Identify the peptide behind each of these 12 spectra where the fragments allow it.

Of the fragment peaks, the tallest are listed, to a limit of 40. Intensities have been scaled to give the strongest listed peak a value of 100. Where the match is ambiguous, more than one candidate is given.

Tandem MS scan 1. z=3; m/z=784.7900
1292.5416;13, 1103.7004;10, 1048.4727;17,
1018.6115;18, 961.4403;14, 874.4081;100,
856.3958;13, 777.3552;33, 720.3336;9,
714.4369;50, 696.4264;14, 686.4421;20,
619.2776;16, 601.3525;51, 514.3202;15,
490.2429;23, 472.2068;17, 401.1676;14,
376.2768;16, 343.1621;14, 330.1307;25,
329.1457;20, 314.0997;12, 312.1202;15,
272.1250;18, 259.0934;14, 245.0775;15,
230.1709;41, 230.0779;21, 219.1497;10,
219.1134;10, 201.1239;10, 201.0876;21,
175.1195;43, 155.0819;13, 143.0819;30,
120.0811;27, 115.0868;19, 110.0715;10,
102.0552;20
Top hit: [+229.1629]-PGK[+229.1629]YNILGTNTIMDK[+229.1629] (about even)
Matched peaks:
1292.5416;13 = unassigned, 1103.7004;10 = unassigned, 1048.4727;17 = unassigned,
1018.6115;18 = b5, 961.4403;14 = unassigned, 874.4081;100 = unassigned,
856.3958;13 = unassigned, 777.3552;33 = unassigned, 720.3336;9 = unassigned,
714.4369;50 = unassigned, 696.4264;14 = unassigned, 686.4421;20 = unassigned,
619.2776;16 = unassigned, 601.3525;51 = unassigned, 514.3202;15 = unassigned,
490.2429;23 = unassigned, 472.2068;17 = unassigned, 401.1676;14 = unassigned,
376.2768;16 = y1, 343.1621;14 = unassigned, 330.1307;25 = unassigned,
329.1457;20 = unassigned, 314.0997;12 = unassigned, 312.1202;15 = unassigned,
272.1250;18 = unassigned, 259.0934;14 = unassigned, 245.0775;15 = unassigned,
230.1709;41 = tag ion, 230.0779;21 = unassigned, 219.1497;10 = unassigned,
219.1134;10 = unassigned, 201.1239;10 = unassigned, 201.0876;21 = unassigned,
175.1195;43 = unassigned, 155.0819;13 = unassigned, 143.0819;30 = unassigned,
120.0811;27 = unassigned, 115.0868;19 = unassigned, 110.0715;10 = unassigned,
102.0552;20 = unassigned

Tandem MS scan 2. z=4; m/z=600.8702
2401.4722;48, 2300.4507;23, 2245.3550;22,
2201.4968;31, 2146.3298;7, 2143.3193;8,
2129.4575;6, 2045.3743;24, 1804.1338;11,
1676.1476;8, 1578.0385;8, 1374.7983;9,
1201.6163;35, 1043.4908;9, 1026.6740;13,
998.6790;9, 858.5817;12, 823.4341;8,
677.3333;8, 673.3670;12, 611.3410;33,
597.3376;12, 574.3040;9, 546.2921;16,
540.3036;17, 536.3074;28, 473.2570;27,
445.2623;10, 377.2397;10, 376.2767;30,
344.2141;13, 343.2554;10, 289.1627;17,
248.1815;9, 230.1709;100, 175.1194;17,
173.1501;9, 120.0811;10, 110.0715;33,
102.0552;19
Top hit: [+229.1629]-LSAK[+229.1629]PAPPK[+229.1629]PEPK[+100.0160]PR (less likely)
Matched peaks:
2401.4722;48 = unassigned, 2300.4507;23 = unassigned, 2245.3550;22 = unassigned,
2201.4968;31 = unassigned, 2146.3298;7 = unassigned, 2143.3193;8 = unassigned,
2129.4575;6 = unassigned, 2045.3743;24 = unassigned, 1804.1338;11 = b11,
1676.1476;8 = unassigned, 1578.0385;8 = b9, 1374.7983;9 = y9,
1201.6163;35 = unassigned, 1043.4908;9 = unassigned, 1026.6740;13 = b6,
998.6790;9 = a6, 858.5817;12 = b4, 823.4341;8 = y6,
677.3333;8 = unassigned, 673.3670;12 = unassigned, 611.3410;33 = unassigned,
597.3376;12 = y4, 574.3040;9 = unassigned, 546.2921;16 = unassigned,
540.3036;17 = unassigned, 536.3074;28 = unassigned, 473.2570;27 = unassigned,
445.2623;10 = unassigned, 377.2397;10 = unassigned, 376.2767;30 = unassigned,
344.2141;13 = unassigned, 343.2554;10 = b1, 289.1627;17 = unassigned,
248.1815;9 = unassigned, 230.1709;100 = tag ion, 175.1194;17 = y1,
173.1501;9 = unassigned, 120.0811;10 = unassigned, 110.0715;33 = unassigned,
102.0552;19 = immonium E

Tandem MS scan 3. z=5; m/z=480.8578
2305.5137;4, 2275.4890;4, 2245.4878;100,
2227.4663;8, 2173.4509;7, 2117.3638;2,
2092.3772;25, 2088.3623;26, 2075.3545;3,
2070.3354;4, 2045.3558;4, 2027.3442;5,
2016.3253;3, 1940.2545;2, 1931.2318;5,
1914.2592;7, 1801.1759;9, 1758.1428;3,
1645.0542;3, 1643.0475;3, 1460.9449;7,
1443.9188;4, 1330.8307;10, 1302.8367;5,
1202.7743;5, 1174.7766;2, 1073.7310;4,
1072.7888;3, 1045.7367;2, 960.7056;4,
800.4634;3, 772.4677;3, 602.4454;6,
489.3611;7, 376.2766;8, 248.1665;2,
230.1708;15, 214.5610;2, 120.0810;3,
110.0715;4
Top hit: [+229.1629]-QAQNENARLVEENSRLSGR (less likely); [+229.1629]-KHTGFLEISQHSQEFINR (less likely); K[+229.1629]HTGFLEISQHSQEFINR (less likely)
Matched peaks under the best match:
2305.5137;4 = unassigned, 2275.4890;4 = unassigned, 2245.4878;100 = unassigned,
2227.4663;8 = unassigned, 2173.4509;7 = unassigned, 2117.3638;2 = unassigned,
2092.3772;25 = unassigned, 2088.3623;26 = unassigned, 2075.3545;3 = unassigned,
2070.3354;4 = unassigned, 2045.3558;4 = unassigned, 2027.3442;5 = unassigned,
2016.3253;3 = unassigned, 1940.2545;2 = unassigned, 1931.2318;5 = unassigned,
1914.2592;7 = unassigned, 1801.1759;9 = unassigned, 1758.1428;3 = unassigned,
1645.0542;3 = unassigned, 1643.0475;3 = unassigned, 1460.9449;7 = unassigned,
1443.9188;4 = unassigned, 1330.8307;10 = unassigned, 1302.8367;5 = unassigned,
1202.7743;5 = unassigned, 1174.7766;2 = unassigned, 1073.7310;4 = unassigned,
1072.7888;3 = unassigned, 1045.7367;2 = unassigned, 960.7056;4 = unassigned,
800.4634;3 = unassigned, 772.4677;3 = unassigned, 602.4454;6 = unassigned,
489.3611;7 = unassigned, 376.2766;8 = unassigned, 248.1665;2 = unassigned,
230.1708;15 = tag ion, 214.5610;2 = unassigned, 120.0810;3 = unassigned,
110.0715;4 = unassigned

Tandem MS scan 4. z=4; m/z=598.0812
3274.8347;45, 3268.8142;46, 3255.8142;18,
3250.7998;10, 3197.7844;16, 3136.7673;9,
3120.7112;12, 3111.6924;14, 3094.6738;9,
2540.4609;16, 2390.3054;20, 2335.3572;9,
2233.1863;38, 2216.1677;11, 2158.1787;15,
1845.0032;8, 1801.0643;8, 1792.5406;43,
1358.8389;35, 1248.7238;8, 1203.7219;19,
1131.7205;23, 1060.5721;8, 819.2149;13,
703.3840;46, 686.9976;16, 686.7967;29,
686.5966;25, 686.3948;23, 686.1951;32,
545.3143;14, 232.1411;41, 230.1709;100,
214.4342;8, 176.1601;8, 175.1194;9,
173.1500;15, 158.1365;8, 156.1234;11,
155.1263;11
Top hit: [+229.1629]-LSDTK[+229.1629]PNDNK[+229.1629]QNN[+0.9840]GR (more likely than not)
Matched peaks:
3274.8347;45 = unassigned, 3268.8142;46 = unassigned, 3255.8142;18 = unassigned,
3250.7998;10 = unassigned, 3197.7844;16 = unassigned, 3136.7673;9 = unassigned,
3120.7112;12 = unassigned, 3111.6924;14 = unassigned, 3094.6738;9 = unassigned,
2540.4609;16 = unassigned, 2390.3054;20 = unassigned, 2335.3572;9 = unassigned,
2233.1863;38 = unassigned, 2216.1677;11 = unassigned, 2158.1787;15 = b13,
1845.0032;8 = y12, 1801.0643;8 = unassigned, 1792.5406;43 = unassigned,
1358.8389;35 = unassigned, 1248.7238;8 = unassigned, 1203.7219;19 = unassigned,
1131.7205;23 = unassigned, 1060.5721;8 = y7, 819.2149;13 = unassigned,
703.3840;46 = unassigned, 686.9976;16 = unassigned, 686.7967;29 = unassigned,
686.5966;25 = unassigned, 686.3948;23 = unassigned, 686.1951;32 = unassigned,
545.3143;14 = b3, 232.1411;41 = y2, 230.1709;100 = tag ion,
214.4342;8 = unassigned, 176.1601;8 = unassigned, 175.1194;9 = y1,
173.1500;15 = unassigned, 158.1365;8 = unassigned, 156.1234;11 = unassigned,
155.1263;11 = unassigned

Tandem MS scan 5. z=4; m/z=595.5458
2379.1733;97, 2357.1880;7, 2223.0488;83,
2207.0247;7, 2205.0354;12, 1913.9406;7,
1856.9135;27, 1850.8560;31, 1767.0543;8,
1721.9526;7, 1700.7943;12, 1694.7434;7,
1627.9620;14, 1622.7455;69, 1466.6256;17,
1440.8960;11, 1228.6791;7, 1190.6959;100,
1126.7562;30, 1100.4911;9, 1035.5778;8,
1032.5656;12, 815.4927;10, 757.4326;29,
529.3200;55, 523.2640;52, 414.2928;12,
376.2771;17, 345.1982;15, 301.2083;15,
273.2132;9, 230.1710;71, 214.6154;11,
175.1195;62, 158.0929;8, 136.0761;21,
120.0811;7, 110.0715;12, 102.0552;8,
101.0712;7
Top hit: [+229.1629]-ALDLDSSC[+57.0215]K[+229.1629]EAADGYQR with a sodium ion in place of a proton (+21.982 Da); the site is not settled (about even)
Matched peaks:
2379.1733;97 = precursor, 2357.1880;7 = unassigned, 2223.0488;83 = unassigned,
2207.0247;7 = unassigned, 2205.0354;12 = unassigned, 1913.9406;7 = b14,
1856.9135;27 = b13, 1850.8560;31 = y14, 1767.0543;8 = unassigned,
1721.9526;7 = unassigned, 1700.7943;12 = unassigned, 1694.7434;7 = unassigned,
1627.9620;14 = unassigned, 1622.7455;69 = y12, 1466.6256;17 = unassigned,
1440.8960;11 = unassigned, 1228.6791;7 = unassigned, 1190.6959;100 = unassigned,
1126.7562;30 = unassigned, 1100.4911;9 = unassigned, 1035.5778;8 = unassigned,
1032.5656;12 = unassigned, 815.4927;10 = unassigned, 757.4326;29 = b5,
529.3200;55 = b3, 523.2640;52 = y4, 414.2928;12 = b2,
376.2771;17 = unassigned, 345.1982;15 = unassigned, 301.2083;15 = b1,
273.2132;9 = a1, 230.1710;71 = tag ion, 214.6154;11 = unassigned,
175.1195;62 = y1, 158.0929;8 = y1-NH3, 136.0761;21 = immonium Y,
120.0811;7 = unassigned, 110.0715;12 = unassigned, 102.0552;8 = unassigned,
101.0712;7 = immonium Q

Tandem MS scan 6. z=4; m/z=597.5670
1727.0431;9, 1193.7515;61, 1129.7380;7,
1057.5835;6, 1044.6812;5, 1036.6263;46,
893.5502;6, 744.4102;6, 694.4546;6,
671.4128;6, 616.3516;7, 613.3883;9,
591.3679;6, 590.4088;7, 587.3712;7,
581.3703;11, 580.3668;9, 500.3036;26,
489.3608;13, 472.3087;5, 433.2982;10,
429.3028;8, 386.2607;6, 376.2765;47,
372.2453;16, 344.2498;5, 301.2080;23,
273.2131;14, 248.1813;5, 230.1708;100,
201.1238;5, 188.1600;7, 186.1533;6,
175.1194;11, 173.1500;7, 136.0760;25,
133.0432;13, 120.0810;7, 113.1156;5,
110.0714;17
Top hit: AK[+229.1629]ASLNGADIYSGC[+57.0215]C[+57.0215]TLK[+229.1629] (highly likely)
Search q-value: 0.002
Protein's organism: Homo sapiens
Matched peaks:
1727.0431;9 = unassigned, 1193.7515;61 = unassigned, 1129.7380;7 = unassigned,
1057.5835;6 = b9, 1044.6812;5 = unassigned, 1036.6263;46 = unassigned,
893.5502;6 = unassigned, 744.4102;6 = unassigned, 694.4546;6 = unassigned,
671.4128;6 = unassigned, 616.3516;7 = unassigned, 613.3883;9 = unassigned,
591.3679;6 = unassigned, 590.4088;7 = y3, 587.3712;7 = b4,
581.3703;11 = unassigned, 580.3668;9 = unassigned, 500.3036;26 = unassigned,
489.3608;13 = y2, 472.3087;5 = unassigned, 433.2982;10 = unassigned,
429.3028;8 = b2, 386.2607;6 = unassigned, 376.2765;47 = y1,
372.2453;16 = unassigned, 344.2498;5 = unassigned, 301.2080;23 = unassigned,
273.2131;14 = unassigned, 248.1813;5 = unassigned, 230.1708;100 = tag ion,
201.1238;5 = unassigned, 188.1600;7 = unassigned, 186.1533;6 = unassigned,
175.1194;11 = unassigned, 173.1500;7 = unassigned, 136.0760;25 = immonium Y,
133.0432;13 = immonium C(cam), 120.0810;7 = unassigned, 113.1156;5 = unassigned,
110.0714;17 = unassigned

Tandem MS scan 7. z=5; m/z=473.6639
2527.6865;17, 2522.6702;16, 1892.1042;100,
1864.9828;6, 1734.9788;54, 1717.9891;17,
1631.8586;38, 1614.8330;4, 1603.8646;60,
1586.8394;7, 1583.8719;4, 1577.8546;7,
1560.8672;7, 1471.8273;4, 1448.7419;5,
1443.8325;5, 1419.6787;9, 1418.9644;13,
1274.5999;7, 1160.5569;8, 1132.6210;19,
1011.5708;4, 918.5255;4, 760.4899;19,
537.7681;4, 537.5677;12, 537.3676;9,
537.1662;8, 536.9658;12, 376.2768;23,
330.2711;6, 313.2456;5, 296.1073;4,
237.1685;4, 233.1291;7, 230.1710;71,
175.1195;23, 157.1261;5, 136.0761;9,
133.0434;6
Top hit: C[+57.0215]YRYC[+57.0215]K[+229.1629]NK[+229.1629]PYPK[+229.1629] (more likely than not)
Matched peaks:
2527.6865;17 = unassigned, 2522.6702;16 = unassigned, 1892.1042;100 = unassigned,
1864.9828;6 = unassigned, 1734.9788;54 = unassigned, 1717.9891;17 = unassigned,
1631.8586;38 = b8, 1614.8330;4 = b8-NH3, 1603.8646;60 = a8,
1586.8394;7 = unassigned, 1583.8719;4 = unassigned, 1577.8546;7 = unassigned,
1560.8672;7 = unassigned, 1471.8273;4 = unassigned, 1448.7419;5 = unassigned,
1443.8325;5 = unassigned, 1419.6787;9 = unassigned, 1418.9644;13 = unassigned,
1274.5999;7 = b7, 1160.5569;8 = b6, 1132.6210;19 = unassigned,
1011.5708;4 = unassigned, 918.5255;4 = unassigned, 760.4899;19 = unassigned,
537.7681;4 = unassigned, 537.5677;12 = unassigned, 537.3676;9 = unassigned,
537.1662;8 = unassigned, 536.9658;12 = unassigned, 376.2768;23 = y1,
330.2711;6 = unassigned, 313.2456;5 = unassigned, 296.1073;4 = a2,
237.1685;4 = y2(2+), 233.1291;7 = unassigned, 230.1710;71 = tag ion,
175.1195;23 = unassigned, 157.1261;5 = unassigned, 136.0761;9 = immonium Y,
133.0434;6 = a1

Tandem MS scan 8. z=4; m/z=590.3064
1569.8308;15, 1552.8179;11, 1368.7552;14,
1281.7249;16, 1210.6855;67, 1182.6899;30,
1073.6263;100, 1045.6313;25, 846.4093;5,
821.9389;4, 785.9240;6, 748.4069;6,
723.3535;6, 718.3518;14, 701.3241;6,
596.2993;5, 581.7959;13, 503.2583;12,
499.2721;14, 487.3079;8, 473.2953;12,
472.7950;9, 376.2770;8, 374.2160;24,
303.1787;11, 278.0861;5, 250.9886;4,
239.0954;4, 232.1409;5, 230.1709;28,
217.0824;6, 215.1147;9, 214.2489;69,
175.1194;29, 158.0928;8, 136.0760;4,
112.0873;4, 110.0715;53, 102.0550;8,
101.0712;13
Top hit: [+229.1629]-K[+100.0160]EK[+229.1629]EHASGSGAQSEAAGR (highly likely)
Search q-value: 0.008
Protein's organism: Homo sapiens
Matched peaks:
1569.8308;15 = b10, 1552.8179;11 = b10-NH3, 1368.7552;14 = b7,
1281.7249;16 = b6, 1210.6855;67 = b5, 1182.6899;30 = a5,
1073.6263;100 = b4, 1045.6313;25 = a4, 846.4093;5 = y9,
821.9389;4 = unassigned, 785.9240;6 = unassigned, 748.4069;6 = unassigned,
723.3535;6 = unassigned, 718.3518;14 = y7, 701.3241;6 = y7-NH3,
596.2993;5 = unassigned, 581.7959;13 = unassigned, 503.2583;12 = y5,
499.2721;14 = unassigned, 487.3079;8 = EK[+229.1629] internal, 473.2953;12 = unassigned,
472.7950;9 = b3(2+), 376.2770;8 = unassigned, 374.2160;24 = y4,
303.1787;11 = y3, 278.0861;5 = unassigned, 250.9886;4 = unassigned,
239.0954;4 = unassigned, 232.1409;5 = y2, 230.1709;28 = tag ion,
217.0824;6 = SE internal, 215.1147;9 = y2-NH3, 214.2489;69 = unassigned,
175.1194;29 = y1, 158.0928;8 = y1-NH3, 136.0760;4 = unassigned,
112.0873;4 = immonium R-NH3, 110.0715;53 = immonium H, 102.0550;8 = immonium E,
101.0712;13 = immonium Q

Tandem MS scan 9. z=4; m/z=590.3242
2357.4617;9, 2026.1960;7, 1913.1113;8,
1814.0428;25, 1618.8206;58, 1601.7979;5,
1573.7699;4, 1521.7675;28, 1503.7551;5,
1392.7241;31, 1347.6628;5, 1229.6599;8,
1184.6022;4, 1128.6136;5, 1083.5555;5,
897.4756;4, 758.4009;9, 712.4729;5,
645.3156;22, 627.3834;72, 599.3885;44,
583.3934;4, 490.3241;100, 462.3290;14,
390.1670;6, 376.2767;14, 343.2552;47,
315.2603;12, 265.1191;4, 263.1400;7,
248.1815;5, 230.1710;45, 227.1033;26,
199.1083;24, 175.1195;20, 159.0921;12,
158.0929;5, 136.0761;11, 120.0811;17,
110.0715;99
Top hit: [+229.1629]-LFHLPEYTWR[+28.0313]LPC[+57.0215]GGVR (about even)
Matched peaks:
2357.4617;9 = unassigned, 2026.1960;7 = unassigned, 1913.1113;8 = unassigned,
1814.0428;25 = unassigned, 1618.8206;58 = y13, 1601.7979;5 = y13-NH3,
1573.7699;4 = unassigned, 1521.7675;28 = y12, 1503.7551;5 = y12-H2O,
1392.7241;31 = y11, 1347.6628;5 = unassigned, 1229.6599;8 = y10,
1184.6022;4 = unassigned, 1128.6136;5 = y9, 1083.5555;5 = unassigned,
897.4756;4 = unassigned, 758.4009;9 = y7, 712.4729;5 = unassigned,
645.3156;22 = y6, 627.3834;72 = b3, 599.3885;44 = a3,
583.3934;4 = unassigned, 490.3241;100 = b2, 462.3290;14 = a2,
390.1670;6 = PEY internal, 376.2767;14 = unassigned, 343.2552;47 = b1,
315.2603;12 = a1, 265.1191;4 = YT internal, 263.1400;7 = unassigned,
248.1815;5 = unassigned, 230.1710;45 = tag ion, 227.1033;26 = PE internal,
199.1083;24 = PE-CO internal, 175.1195;20 = y1, 159.0921;12 = immonium W,
158.0929;5 = y1-NH3, 136.0761;11 = immonium Y, 120.0811;17 = immonium F,
110.0715;99 = immonium H

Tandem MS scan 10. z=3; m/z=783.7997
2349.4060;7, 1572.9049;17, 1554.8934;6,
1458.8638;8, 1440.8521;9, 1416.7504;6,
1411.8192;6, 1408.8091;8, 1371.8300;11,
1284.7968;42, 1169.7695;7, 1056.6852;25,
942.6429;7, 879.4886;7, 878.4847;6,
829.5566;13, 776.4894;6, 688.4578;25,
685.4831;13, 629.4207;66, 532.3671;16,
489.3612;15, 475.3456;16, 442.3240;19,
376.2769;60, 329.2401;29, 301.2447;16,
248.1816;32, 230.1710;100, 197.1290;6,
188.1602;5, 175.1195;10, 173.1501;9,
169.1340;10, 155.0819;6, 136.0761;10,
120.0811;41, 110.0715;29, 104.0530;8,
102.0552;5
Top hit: [+229.1629]-LK[+229.1629]ELNLDSSNFPGVK[+229.1629] isolated at M+1 (almost certain)
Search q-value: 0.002
Protein's organism: Homo sapiens
Matched peaks:
2349.4060;7 = unassigned, 1572.9049;17 = b10, 1554.8934;6 = b10-H2O,
1458.8638;8 = b9, 1440.8521;9 = b9-H2O, 1416.7504;6 = unassigned,
1411.8192;6 = unassigned, 1408.8091;8 = unassigned, 1371.8300;11 = b8,
1284.7968;42 = b7, 1169.7695;7 = b6, 1056.6852;25 = b5,
942.6429;7 = b4, 879.4886;7 = unassigned, 878.4847;6 = unassigned,
829.5566;13 = b3, 776.4894;6 = y5, 688.4578;25 = unassigned,
685.4831;13 = unassigned, 629.4207;66 = y4, 532.3671;16 = y3,
489.3612;15 = unassigned, 475.3456;16 = y2, 442.3240;19 = unassigned,
376.2769;60 = y1, 329.2401;29 = unassigned, 301.2447;16 = unassigned,
248.1816;32 = unassigned, 230.1710;100 = tag ion, 197.1290;6 = unassigned,
188.1602;5 = unassigned, 175.1195;10 = unassigned, 173.1501;9 = unassigned,
169.1340;10 = unassigned, 155.0819;6 = PG internal, 136.0761;10 = unassigned,
120.0811;41 = immonium F, 110.0715;29 = unassigned, 104.0530;8 = unassigned,
102.0552;5 = immonium E

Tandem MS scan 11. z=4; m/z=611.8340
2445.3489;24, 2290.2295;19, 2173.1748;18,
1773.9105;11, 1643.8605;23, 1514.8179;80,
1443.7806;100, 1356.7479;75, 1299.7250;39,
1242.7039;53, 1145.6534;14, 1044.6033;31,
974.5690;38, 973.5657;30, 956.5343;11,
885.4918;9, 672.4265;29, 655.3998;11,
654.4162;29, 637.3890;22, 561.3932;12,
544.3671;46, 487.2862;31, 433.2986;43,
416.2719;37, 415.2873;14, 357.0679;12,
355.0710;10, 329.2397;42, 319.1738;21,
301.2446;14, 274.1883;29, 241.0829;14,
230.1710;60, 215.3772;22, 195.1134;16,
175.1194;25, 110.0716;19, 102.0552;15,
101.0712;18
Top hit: VSK[+229.1629]QEEASGGPTAPK[+229.1629]AESGR (almost certain)
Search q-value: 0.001
Protein's organism: Homo sapiens
Matched peaks:
2445.3489;24 = unassigned, 2290.2295;19 = unassigned, 2173.1748;18 = unassigned,
1773.9105;11 = unassigned, 1643.8605;23 = y15, 1514.8179;80 = y14,
1443.7806;100 = y13, 1356.7479;75 = y12, 1299.7250;39 = y11,
1242.7039;53 = y10, 1145.6534;14 = y9, 1044.6033;31 = y8,
974.5690;38 = unassigned, 973.5657;30 = y7, 956.5343;11 = y7-NH3,
885.4918;9 = unassigned, 672.4265;29 = b4, 655.3998;11 = b4-NH3,
654.4162;29 = b4-H2O, 637.3890;22 = unassigned, 561.3932;12 = unassigned,
544.3671;46 = b3, 487.2862;31 = y7(2+), 433.2986;43 = unassigned,
416.2719;37 = unassigned, 415.2873;14 = unassigned, 357.0679;12 = unassigned,
355.0710;10 = unassigned, 329.2397;42 = unassigned, 319.1738;21 = y3,
301.2446;14 = unassigned, 274.1883;29 = unassigned, 241.0829;14 = unassigned,
230.1710;60 = tag ion, 215.3772;22 = unassigned, 195.1134;16 = unassigned,
175.1194;25 = y1, 110.0716;19 = unassigned, 102.0552;15 = immonium E,
101.0712;18 = immonium Q

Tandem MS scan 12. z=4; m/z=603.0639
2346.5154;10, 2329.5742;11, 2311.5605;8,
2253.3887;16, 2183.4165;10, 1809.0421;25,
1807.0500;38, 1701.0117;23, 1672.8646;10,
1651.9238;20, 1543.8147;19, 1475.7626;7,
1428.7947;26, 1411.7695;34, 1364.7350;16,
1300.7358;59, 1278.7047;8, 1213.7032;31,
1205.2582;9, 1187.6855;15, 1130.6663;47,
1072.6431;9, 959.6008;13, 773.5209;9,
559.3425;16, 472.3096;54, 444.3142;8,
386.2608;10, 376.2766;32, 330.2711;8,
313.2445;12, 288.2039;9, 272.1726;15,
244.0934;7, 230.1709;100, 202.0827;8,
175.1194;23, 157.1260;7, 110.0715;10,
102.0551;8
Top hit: NK[+229.1629]SNEDQSM[+15.9949]GNWQIK[+229.1629]R (highly likely)
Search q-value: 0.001
Protein's organism: Homo sapiens
Matched peaks:
2346.5154;10 = unassigned, 2329.5742;11 = unassigned, 2311.5605;8 = unassigned,
2253.3887;16 = unassigned, 2183.4165;10 = unassigned, 1809.0421;25 = unassigned,
1807.0500;38 = unassigned, 1701.0117;23 = unassigned, 1672.8646;10 = y12-CH4SO,
1651.9238;20 = unassigned, 1543.8147;19 = y11-CH4SO, 1475.7626;7 = y10-NH3,
1428.7947;26 = y10-CH4SO, 1411.7695;34 = unassigned, 1364.7350;16 = y9,
1300.7358;59 = y9-CH4SO, 1278.7047;8 = unassigned, 1213.7032;31 = y8-CH4SO,
1205.2582;9 = unassigned, 1187.6855;15 = unassigned, 1130.6663;47 = y7,
1072.6431;9 = unassigned, 959.6008;13 = y5, 773.5209;9 = y4,
559.3425;16 = b3, 472.3096;54 = b2, 444.3142;8 = a2,
386.2608;10 = unassigned, 376.2766;32 = unassigned, 330.2711;8 = unassigned,
313.2445;12 = unassigned, 288.2039;9 = unassigned, 272.1726;15 = unassigned,
244.0934;7 = unassigned, 230.1709;100 = tag ion, 202.0827;8 = unassigned,
175.1194;23 = y1, 157.1260;7 = unassigned, 110.0715;10 = unassigned,
102.0551;8 = immonium E

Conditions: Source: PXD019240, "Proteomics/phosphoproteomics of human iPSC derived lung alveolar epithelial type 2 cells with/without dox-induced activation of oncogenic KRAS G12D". The sample was taken from Homo sapiens. The peptides result from digestion with trypsin. Recorded on Q Exactive HF-X. Where isotope peaks gave a fragment's charge, it was converted to its singly charged m/z.